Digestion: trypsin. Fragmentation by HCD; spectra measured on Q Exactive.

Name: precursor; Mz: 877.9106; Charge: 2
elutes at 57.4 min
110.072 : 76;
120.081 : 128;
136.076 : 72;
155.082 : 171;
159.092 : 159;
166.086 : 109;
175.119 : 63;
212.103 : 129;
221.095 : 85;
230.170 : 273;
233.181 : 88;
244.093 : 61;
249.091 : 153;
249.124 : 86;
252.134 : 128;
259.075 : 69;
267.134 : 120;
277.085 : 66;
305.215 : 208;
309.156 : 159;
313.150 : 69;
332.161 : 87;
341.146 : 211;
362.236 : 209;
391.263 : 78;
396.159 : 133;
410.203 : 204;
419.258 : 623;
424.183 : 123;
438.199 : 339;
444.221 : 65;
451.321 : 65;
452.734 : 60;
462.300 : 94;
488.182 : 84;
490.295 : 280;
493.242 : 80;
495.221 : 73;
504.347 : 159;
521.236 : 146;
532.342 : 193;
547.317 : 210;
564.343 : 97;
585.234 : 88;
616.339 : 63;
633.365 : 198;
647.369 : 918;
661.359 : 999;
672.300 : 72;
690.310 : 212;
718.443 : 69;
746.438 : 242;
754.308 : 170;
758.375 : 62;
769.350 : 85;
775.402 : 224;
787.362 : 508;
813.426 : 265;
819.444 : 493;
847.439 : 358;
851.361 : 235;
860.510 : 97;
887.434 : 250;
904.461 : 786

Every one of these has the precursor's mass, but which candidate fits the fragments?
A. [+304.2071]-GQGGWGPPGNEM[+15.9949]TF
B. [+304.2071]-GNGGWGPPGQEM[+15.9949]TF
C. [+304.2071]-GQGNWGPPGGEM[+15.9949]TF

C = [+304.2071]-GQGNWGPPGGEM[+15.9949]TF.

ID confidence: fairly high
Other candidates: [+304.2071]-GQGNWGPP[+15.9949]GGEMTF [very low]
Identified fragments for the leading candidate: 166.086 (y1 +F); 267.134 (y2 +T); 754.308 (y7); 851.361 (y8 +P); 362.236 (b1 +[+304.2071]-G); 490.295 (b2 +Q); 547.317 (b3 +G); 661.359 (b4 +N); 847.439 (b5 +W); 904.461 (b6 +G); 249.124 (y2-H2O); 396.159 (y3-H2O); 690.310 (y7-CH4SO); 787.362 (y8-CH4SO); 887.434 (b6-NH3); 462.300 (a2); 633.365 (a4); 819.444 (a5); 212.103 (internal PGG); 244.093 (internal GGE); 252.134 (internal GPP); 309.156 (internal GPPG); 341.146 (internal PGGE); 438.199 (internal PPGGE); 488.182 (internal PGGEM[+15.9949]); 585.234 (internal PPGGEM[+15.9949]); 120.081 (immonium F); 159.092 (immonium W); 305.215 (intact tag)